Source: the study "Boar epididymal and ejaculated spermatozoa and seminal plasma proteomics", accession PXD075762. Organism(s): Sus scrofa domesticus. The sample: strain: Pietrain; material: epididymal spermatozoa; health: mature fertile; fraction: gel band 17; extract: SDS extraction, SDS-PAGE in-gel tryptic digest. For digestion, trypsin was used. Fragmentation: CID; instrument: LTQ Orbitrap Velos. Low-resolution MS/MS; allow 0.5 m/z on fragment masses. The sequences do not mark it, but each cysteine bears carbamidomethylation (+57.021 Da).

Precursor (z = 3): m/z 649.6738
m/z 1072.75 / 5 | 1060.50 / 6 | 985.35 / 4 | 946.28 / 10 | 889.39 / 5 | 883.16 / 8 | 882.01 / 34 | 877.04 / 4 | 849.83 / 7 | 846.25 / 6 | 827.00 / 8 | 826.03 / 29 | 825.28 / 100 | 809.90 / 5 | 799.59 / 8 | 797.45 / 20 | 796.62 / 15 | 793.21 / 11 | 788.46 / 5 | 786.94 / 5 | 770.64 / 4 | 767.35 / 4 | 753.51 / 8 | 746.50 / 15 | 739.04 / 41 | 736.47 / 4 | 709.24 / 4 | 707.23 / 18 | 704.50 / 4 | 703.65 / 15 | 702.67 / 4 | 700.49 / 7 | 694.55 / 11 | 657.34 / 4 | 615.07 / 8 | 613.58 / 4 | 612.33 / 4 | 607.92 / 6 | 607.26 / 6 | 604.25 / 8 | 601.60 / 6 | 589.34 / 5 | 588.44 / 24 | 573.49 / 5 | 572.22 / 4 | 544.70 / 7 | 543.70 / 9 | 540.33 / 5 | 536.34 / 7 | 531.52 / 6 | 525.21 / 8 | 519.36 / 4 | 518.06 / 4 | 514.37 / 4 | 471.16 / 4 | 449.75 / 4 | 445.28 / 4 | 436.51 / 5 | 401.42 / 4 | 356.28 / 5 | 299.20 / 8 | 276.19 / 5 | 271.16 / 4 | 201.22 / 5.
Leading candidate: ANIGDAQAM[Oxidation]GQKPITFLR (prob. 0.90)
Mass error: -2.5 ppm
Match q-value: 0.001
Protein's organism: Sus scrofa
Stretches of unproven order: A1-N2, Q7-A8, M9-K12, P13-I14, T15-R18
Explained peaks: b3 at 299.20, b4 at 356.28, b5 at 471.16, y4-NH3 at 519.36, y4 at 536.34, y16+++ at 588.44, y10++ at 604.25, y12-H2O++ at 694.55, y12++ at 703.65, y13++ at 739.04, y6 at 746.50, y14++ at 796.62, y15++ at 825.28